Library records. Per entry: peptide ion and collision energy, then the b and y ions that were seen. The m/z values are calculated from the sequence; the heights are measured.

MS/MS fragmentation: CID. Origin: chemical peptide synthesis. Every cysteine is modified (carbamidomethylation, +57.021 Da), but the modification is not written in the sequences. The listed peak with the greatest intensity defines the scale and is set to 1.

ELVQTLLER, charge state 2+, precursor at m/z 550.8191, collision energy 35
{175.119, 0.08}(y1) {243.134, 0.19}(b2) {265.668, 0.01}(y4^2) {304.162, 0.51}(y2) {316.192, 0.01}(y5^2) {342.202, 0.12}(b3) {380.222, 0.21}(y6^2) {417.246, 0.98}(y3) {429.756, 0.34}(y7^2) {470.261, 0.07}(b4)
{486.298, 0.02}(y8^2) {530.330, 0.41}(y4) {571.309, 0.05}(b5) {631.377, 1.00}(y5) {684.393, 0.08}(b6) {759.436, 0.67}(y6) {797.477, 0.06}(b7) {858.504, 0.33}(y7) {926.519, 0.03}(b8) {971.588, 0.01}(y8)

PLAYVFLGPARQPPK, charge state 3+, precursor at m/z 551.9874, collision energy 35
{171.113, 0.01}(y3^2) {211.144, 0.06}(b2) {235.142, 0.01}(y4^2) {244.166, 0.01}(y2) {282.181, 0.04}(b3) {341.218, 0.03}(y3) {397.238, 0.02}(y7^2) {425.748, 0.04}(y8^2) {445.245, 0.02}(b4) {469.277, 0.01}(y4)
{482.290, 0.02}(y9^2) {544.313, 0.01}(b5) {555.825, 0.01}(y10^2) {593.343, 0.01}(b11^2) {605.359, 0.12}(y11^2) {625.378, 0.01}(y5) {657.372, 0.02}(b12^2) {686.890, 0.21}(y12^2) {691.381, 0.02}(b6) {696.415, 0.01}(y6)
{705.898, 0.01}(b13^2) {722.409, 1.00}(y13^2) {754.425, 0.01}(b14^2) {778.951, 0.21}(y14^2) {793.468, 0.02}(y7) {804.465, 0.01}(b7) {850.489, 0.03}(y8) {861.487, 0.01}(b8) {958.540, 0.01}(b9) {963.573, 0.01}(y9)
{1029.577, 0.01}(b10) {1110.642, 0.01}(y10) {1185.678, 0.01}(b11) {1209.710, 0.01}(y11) {1313.736, 0.01}(b12)

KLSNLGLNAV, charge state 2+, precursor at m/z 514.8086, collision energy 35
{189.123, 0.11}(y2) {242.186, 0.04}(b2) {278.676, 0.01}(b5^2) {303.166, 0.13}(y3) {329.218, 0.05}(b3) {416.250, 0.06}(y4) {420.751, 0.12}(b8^2) {443.261, 0.07}(b4) {456.269, 1.00}(b9^2) {473.272, 0.15}(y5)
{556.345, 0.23}(b5) {586.356, 0.07}(y6) {613.367, 0.05}(b6) {700.399, 0.04}(y7) {726.451, 0.30}(b7) {787.431, 0.06}(y8) {840.494, 0.27}(b8) {900.515, 0.01}(y9) {911.531, 0.17}(b9)

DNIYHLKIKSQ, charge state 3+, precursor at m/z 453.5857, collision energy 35
{147.076, 0.03}(y1) {230.077, 0.37}(b2) {234.108, 0.04}(y2) {238.147, 0.01}(y4^2) {302.195, 0.06}(y5^2) {322.145, 0.01}(b5^2) {343.161, 0.06}(b3) {358.737, 0.12}(y6^2) {362.203, 0.03}(y3) {427.266, 0.40}(y7^2)
{475.287, 0.16}(y4) {506.225, 0.02}(b4) {508.798, 1.00}(y8^2) {563.324, 0.02}(b9^2) {565.340, 0.88}(y9^2) {603.382, 0.03}(y5) {606.840, 0.16}(b10^2) {622.362, 0.05}(y10^2) {643.283, 0.02}(b5) {716.466, 0.03}(y6)
{756.367, 0.01}(b6) {853.525, 0.01}(y7) {884.462, 0.01}(b7) {997.547, 0.01}(b8) {1016.589, 0.01}(y8)

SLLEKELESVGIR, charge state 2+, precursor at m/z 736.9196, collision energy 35
{288.203, 0.01}(y2) {314.207, 0.08}(b3) {345.224, 0.13}(y3) {350.697, 0.01}(b6^2) {387.229, 0.01}(y7^2) {407.239, 0.01}(b7^2) {443.250, 0.11}(b4) {444.293, 0.09}(y4) {471.761, 0.01}(b8^2) {515.277, 0.01}(b9^2)
{515.798, 0.21}(y9^2) {531.325, 0.49}(y5) {571.345, 0.17}(b5) {580.320, 0.13}(y10^2) {593.322, 0.01}(b11^2) {636.862, 0.48}(y11^2) {660.367, 0.41}(y6) {693.404, 0.05}(y12^2) {700.388, 0.21}(b6) {773.452, 0.61}(y7)
{813.472, 0.12}(b7) {902.494, 1.00}(y8) {942.514, 0.17}(b8) {1029.546, 0.03}(b9) {1030.589, 0.52}(y9) {1128.615, 0.05}(b10) {1159.632, 0.24}(y10) {1185.636, 0.02}(b11) {1272.716, 0.07}(y11) {1298.720, 0.04}(b12)
{1385.800, 0.01}(y12)

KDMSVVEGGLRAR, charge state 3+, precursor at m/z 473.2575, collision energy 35
{175.119, 0.01}(y1) {188.088, 0.01}(b3^2) {244.129, 0.01}(b2) {246.156, 0.01}(y2) {258.174, 0.01}(y4^2) {281.139, 0.01}(b5^2) {315.196, 0.15}(y6^2) {375.170, 0.01}(b3) {379.717, 0.01}(y7^2) {395.194, 0.01}(b7^2)
{402.257, 0.01}(y3) {429.251, 0.06}(y8^2) {452.216, 0.04}(b9^2) {462.202, 0.07}(b4) {478.785, 0.02}(y9^2) {508.758, 0.01}(b10^2) {515.341, 0.01}(y4) {522.301, 0.14}(y10^2) {561.270, 0.01}(b5) {572.363, 0.01}(y5)
{586.808, 0.01}(b11^2) {587.822, 0.47}(y11^2) {622.327, 0.01}(b12^2) {629.384, 0.01}(y6) {645.335, 1.00}(y12^2) {660.339, 0.01}(b6) {758.427, 0.01}(y7) {789.381, 0.01}(b7) {846.403, 0.01}(b8) {857.495, 0.01}(y8)
{903.424, 0.01}(b9) {956.564, 0.01}(y9) {1016.508, 0.01}(b10)

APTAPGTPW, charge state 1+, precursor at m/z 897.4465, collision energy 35
{270.145, 0.01}(b3) {302.150, 0.28}(y2) {341.182, 0.04}(b4) {403.198, 0.03}(y3) {438.235, 0.01}(b5) {460.219, 0.01}(y4) {495.256, 0.05}(b6) {557.272, 1.00}(y5) {596.304, 0.62}(b7) {628.309, 0.27}(y6)
{693.357, 0.04}(b8) {729.357, 0.02}(y7) {826.409, 0.03}(y8)

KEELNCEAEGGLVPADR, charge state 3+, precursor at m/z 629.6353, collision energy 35
{175.119, 0.01}(y1) {181.095, 0.01}(y3^2) {229.622, 0.04}(y4^2) {250.639, 0.01}(b4^2) {258.145, 0.01}(b2) {279.156, 0.02}(y5^2) {290.146, 0.01}(y2) {335.698, 0.01}(y6^2) {361.183, 0.02}(y3) {364.208, 0.01}(y7^2)
{387.187, 0.01}(b3) {392.719, 0.01}(y8^2) {452.197, 0.01}(b7^2) {457.241, 0.02}(y9^2) {458.236, 0.95}(y4) {487.716, 0.02}(b8^2) {492.759, 0.01}(y10^2) {500.271, 0.04}(b4) {552.237, 0.09}(b9^2) {557.280, 0.38}(y11^2)
{557.304, 0.38}(y5) {580.748, 0.09}(b10^2) {609.259, 0.10}(b11^2) {614.314, 0.03}(b5) {665.801, 0.47}(b12^2) {670.388, 0.06}(y6) {694.317, 0.01}(y13^2) {715.335, 1.00}(b13^2) {727.410, 0.08}(y7) {750.859, 0.01}(y14^2)
{763.861, 0.01}(b14^2) {774.345, 0.02}(b6) {784.431, 0.12}(y8) {799.380, 0.01}(b15^2) {815.380, 0.02}(y15^2) {856.893, 0.01}(b16^2) {903.388, 0.02}(b7) {913.474, 0.02}(y9) {974.425, 0.03}(b8) {984.511, 0.01}(y10)
{1103.467, 0.03}(b9) {1113.553, 0.01}(y11) {1160.489, 0.01}(b10) {1217.510, 0.02}(b11) {1273.584, 0.01}(y12) {1330.594, 0.01}(b12) {1429.663, 0.01}(b13)

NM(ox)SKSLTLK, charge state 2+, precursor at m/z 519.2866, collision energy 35
{147.113, 0.04}(y1) {239.110, 0.02}(b4^2) {260.197, 0.20}(y2) {262.086, 0.30}(b2) {281.184, 0.07}(y5^2) {339.168, 0.04}(b6^2) {345.231, 0.06}(y6^2) {349.118, 0.09}(b3) {361.245, 0.22}(y3) {388.747, 0.16}(y7^2)
{446.234, 0.14}(b8^2) {462.265, 0.70}(y8^2) {474.329, 0.48}(y4) {477.213, 0.50}(b4) {561.361, 0.47}(y5) {564.245, 0.08}(b5) {677.329, 0.15}(b6) {689.456, 0.24}(y6) {776.488, 1.00}(y7) {778.376, 0.23}(b7)
{891.460, 0.37}(b8) {923.523, 0.02}(y8)

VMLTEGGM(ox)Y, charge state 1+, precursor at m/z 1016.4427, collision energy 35
{329.117, 0.04}(y2) {344.200, 0.03}(b3) {386.138, 0.05}(y3) {443.159, 0.17}(y4) {445.248, 0.03}(b4) {572.202, 0.32}(y5) {574.291, 0.23}(b5) {631.312, 0.08}(b6) {673.250, 0.66}(y6) {688.333, 0.17}(b7)
{786.334, 0.75}(y7) {835.369, 1.00}(b8) {917.374, 0.05}(y8)